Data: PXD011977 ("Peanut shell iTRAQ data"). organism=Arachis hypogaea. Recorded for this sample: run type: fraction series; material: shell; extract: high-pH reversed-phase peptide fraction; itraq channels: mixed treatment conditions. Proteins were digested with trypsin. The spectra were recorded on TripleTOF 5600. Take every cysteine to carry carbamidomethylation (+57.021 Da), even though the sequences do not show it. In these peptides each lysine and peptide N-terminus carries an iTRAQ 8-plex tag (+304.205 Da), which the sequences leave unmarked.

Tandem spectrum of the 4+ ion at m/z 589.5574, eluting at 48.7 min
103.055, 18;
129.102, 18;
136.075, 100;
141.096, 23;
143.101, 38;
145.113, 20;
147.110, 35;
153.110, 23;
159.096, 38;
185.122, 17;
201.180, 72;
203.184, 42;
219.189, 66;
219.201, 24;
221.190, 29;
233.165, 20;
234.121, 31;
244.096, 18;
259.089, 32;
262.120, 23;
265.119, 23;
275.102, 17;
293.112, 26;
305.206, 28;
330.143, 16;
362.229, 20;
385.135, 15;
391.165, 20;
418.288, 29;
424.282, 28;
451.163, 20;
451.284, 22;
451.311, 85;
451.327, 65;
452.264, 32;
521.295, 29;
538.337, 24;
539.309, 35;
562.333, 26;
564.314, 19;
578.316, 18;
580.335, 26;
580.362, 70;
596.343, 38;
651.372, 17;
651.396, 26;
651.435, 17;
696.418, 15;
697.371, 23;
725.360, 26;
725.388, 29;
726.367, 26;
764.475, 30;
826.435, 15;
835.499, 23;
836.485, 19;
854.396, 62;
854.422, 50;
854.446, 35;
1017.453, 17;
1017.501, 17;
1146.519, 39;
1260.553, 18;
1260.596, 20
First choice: FSGEEYENFIALAEK
Probability: 0.99
Chemical formula: C94[13C]14H163N23[15N]2O33
Mass error: -10.6 ppm
Share of listed intensity explained: 31%
Bond coverage: 11 of 14
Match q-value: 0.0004
Protein match: Protein disulfide-isomerase (Ahy_A07g033739, A0A445C9Y8)
Measured neutral mass: 2354.200 Da
Fragment matches:
103.055, 18 [n/a];
129.102, 18 [n/a];
136.075, 100 [imm(Y)];
141.096, 23 [n/a];
143.101, 38 [n/a];
145.113, 20 [n/a];
147.110, 35 [n/a];
153.110, 23 [n/a];
159.096, 38 [n/a];
185.122, 17 [n/a];
201.180, 72 [n/a];
203.184, 42 [n/a];
219.189, 66 [n/a];
219.201, 24 [n/a];
221.190, 29 [n/a];
233.165, 20 [n/a];
234.121, 31 [n/a];
244.096, 18 [n/a];
259.089, 32 [n/a];
262.120, 23 [n/a];
265.119, 23 [n/a];
275.102, 17 [n/a];
293.112, 26 [n/a];
305.206, 28 [n/a];
330.143, 16 [n/a];
362.229, 20 [n/a];
385.135, 15 [n/a];
391.165, 20 [n/a];
418.288, 29 [n/a];
424.282, 28 [a1];
451.163, 20 [n/a];
451.284, 22 [n/a];
451.311, 85 [y1];
451.327, 65 [n/a];
452.264, 32 [n/a];
521.295, 29 [b2-H2O];
538.337, 24 [n/a];
539.309, 35 [b2];
562.333, 26 [n/a];
564.314, 19 [n/a];
578.316, 18 [b3-H2O];
580.335, 26 [n/a];
580.362, 70 [y2];
596.343, 38 [b3];
651.372, 17 [n/a];
651.396, 26 [y3];
651.435, 17 [n/a];
696.418, 15 [n/a];
697.371, 23 [n/a];
725.360, 26 [n/a];
725.388, 29 [b4];
726.367, 26 [n/a];
764.475, 30 [y4];
826.435, 15 [n/a];
835.499, 23 [n/a];
836.485, 19 [n/a];
854.396, 62 [n/a];
854.422, 50 [b5];
854.446, 35 [n/a];
1017.453, 17 [n/a];
1017.501, 17 [b6];
1146.519, 39 [b7];
1260.553, 18 [b8];
1260.596, 20 [n/a]